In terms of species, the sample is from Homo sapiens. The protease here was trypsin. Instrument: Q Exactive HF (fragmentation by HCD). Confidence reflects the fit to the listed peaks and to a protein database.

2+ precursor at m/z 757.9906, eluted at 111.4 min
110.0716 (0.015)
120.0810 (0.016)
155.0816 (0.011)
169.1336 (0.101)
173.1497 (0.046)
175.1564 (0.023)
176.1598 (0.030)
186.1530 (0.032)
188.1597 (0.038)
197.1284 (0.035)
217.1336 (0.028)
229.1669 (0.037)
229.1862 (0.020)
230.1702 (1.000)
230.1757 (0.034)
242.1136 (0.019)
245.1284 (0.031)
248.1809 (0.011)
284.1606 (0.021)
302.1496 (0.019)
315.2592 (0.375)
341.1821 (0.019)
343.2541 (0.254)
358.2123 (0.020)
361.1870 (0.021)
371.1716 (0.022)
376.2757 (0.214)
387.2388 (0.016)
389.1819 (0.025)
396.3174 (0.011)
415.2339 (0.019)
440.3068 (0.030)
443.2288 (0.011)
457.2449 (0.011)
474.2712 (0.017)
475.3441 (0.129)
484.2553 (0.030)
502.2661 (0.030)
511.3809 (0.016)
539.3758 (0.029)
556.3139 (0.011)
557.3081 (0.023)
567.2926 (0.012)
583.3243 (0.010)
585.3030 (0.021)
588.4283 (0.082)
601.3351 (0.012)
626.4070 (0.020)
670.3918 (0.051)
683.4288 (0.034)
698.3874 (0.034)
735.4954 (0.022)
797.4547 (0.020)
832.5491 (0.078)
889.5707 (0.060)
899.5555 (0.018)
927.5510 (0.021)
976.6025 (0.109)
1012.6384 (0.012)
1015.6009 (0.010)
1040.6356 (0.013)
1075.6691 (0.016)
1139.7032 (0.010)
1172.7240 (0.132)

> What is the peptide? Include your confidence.
(tmt)-IPVSGPFLVK(tmt) (confident)

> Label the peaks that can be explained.
imm(F) (120.0810), int GP (155.0816), int PV-CO (169.1336), int PV (197.1284), int PF-CO (217.1336), tag ion (230.1702), int SGP (242.1136), int PF (245.1284), int PVS (284.1606), int GPF (302.1496), a1 (315.2592), int PVSG (341.1821), b1 (343.2541), int PFL (358.2123), y1 (376.2757), int SGPF (389.1819), int GPFL (415.2339), b2 (440.3068), y2 (475.3441), a3 (511.3809), b3 (539.3758), int PVSGPF (585.3030), y3 (588.4283), b4 (626.4070), b5 (683.4288), y4 (735.4954), y5 (832.5491), y6 (889.5707), a7 (899.5555), b7 (927.5510), y7 (976.6025), a8 (1012.6384), b8 (1040.6356), y8 (1075.6691), b9 (1139.7032), y9 (1172.7240)

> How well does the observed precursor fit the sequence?
+1.9 ppm, based on a calculated m/z of 757.9892.